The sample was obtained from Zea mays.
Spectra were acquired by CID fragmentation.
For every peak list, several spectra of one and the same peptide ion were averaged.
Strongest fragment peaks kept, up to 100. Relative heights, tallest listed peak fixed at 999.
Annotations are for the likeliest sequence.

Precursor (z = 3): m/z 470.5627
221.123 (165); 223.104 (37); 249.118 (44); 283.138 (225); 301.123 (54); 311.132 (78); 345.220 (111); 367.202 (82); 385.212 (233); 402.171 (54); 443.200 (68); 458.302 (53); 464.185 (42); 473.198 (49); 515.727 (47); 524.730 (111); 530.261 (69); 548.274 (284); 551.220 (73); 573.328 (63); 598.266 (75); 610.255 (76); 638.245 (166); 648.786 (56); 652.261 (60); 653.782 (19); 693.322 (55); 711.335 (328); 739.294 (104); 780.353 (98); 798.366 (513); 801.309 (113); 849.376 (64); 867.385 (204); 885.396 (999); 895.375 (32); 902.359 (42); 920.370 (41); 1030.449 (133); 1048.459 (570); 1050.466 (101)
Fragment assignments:
385.212: y3 +HTK
548.274: y4 +Y
711.335: y5 +Y
798.366: y6 +S
885.396: y7 +S
443.200: y7++
1048.459: y8 +Y
524.730: y8++
598.266: y9++ +F
648.786: y10++ +T
367.202: y3-H2O
530.261: y4-H2O
693.322: y5-H2O
780.353: y6-H2O
867.385: y7-H2O
1030.449: y8-H2O
515.727: y8-H2O++
221.123: internal TF-CO
249.118: internal TF
283.138: internal FY-CO
301.123: internal YH
311.132: internal FY
402.171: internal YHT
464.185: internal YYH
551.220: internal SYYH
Plausible peptides: {"LTFYSSYYHTK": 0.99}
Modified residues: none | Chemical formula: C68H92N14O19 | Theoretical neutral mass: 1408.6663 Da | Intensity explained: 80% | Order taken from the database: H9-K11